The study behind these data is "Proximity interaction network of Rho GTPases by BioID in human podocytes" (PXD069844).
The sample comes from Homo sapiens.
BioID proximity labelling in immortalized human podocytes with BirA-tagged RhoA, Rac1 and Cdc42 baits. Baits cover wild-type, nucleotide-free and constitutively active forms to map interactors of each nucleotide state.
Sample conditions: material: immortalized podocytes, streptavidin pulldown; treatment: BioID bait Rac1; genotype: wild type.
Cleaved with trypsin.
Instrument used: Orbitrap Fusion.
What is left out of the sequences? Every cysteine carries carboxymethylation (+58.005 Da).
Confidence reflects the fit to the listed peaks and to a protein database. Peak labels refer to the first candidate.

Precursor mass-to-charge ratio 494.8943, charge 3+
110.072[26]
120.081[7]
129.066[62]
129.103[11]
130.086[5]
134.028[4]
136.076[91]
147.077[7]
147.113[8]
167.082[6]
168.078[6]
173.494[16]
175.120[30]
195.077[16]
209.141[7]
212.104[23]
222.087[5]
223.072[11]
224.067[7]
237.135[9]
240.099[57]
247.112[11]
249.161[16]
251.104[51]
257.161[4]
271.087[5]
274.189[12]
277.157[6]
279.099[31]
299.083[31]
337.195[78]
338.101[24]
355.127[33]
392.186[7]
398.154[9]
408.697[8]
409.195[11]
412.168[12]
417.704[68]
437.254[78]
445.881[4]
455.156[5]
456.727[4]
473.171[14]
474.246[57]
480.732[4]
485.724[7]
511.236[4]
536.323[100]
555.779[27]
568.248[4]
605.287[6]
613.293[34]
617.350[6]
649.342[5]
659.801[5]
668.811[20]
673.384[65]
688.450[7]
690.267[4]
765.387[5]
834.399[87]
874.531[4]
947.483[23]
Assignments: 175.120 y1+ +R, 274.189 y2+ +V, 437.254 y3+ +Y, 536.323 y4+ +V, 673.384 y5+ +H, 337.195 y5++, 834.399 y6+ +C, 417.704 y6++, 947.483 y7+ +L, 474.246 y7++, 555.779 y8++ +Y, 613.293 y9++ +D, 409.195 y9+++, 257.161 y2-NH3+, 668.811 y10-NH3++, 240.099 b2-H2O+, 355.127 b3-H2O+, 209.141 internal HV-CO, 237.135 internal HV, 249.161 internal YL-CO, 251.104 internal DY-CO, 271.087 internal CH-CO, 277.157 internal YL, 279.099 internal DY, 299.083 internal CH, 392.186 internal DYL, 398.154 internal CHV, 412.168 internal LCH, 511.236 internal LCHV, 110.072 immonium H, 136.076 immonium Y
Possible identities:
1. EQDYLCHVYVR | 0.99
Modifications: only the fixed ones
Elemental formula: C65H95N17O21S
Intensity explained: 77%
Bond coverage: 9 of 10
Protein match: Synaptobrevin homolog YKT6 (YKT6, O15498)
Residues the ladder does not order: E1-Q2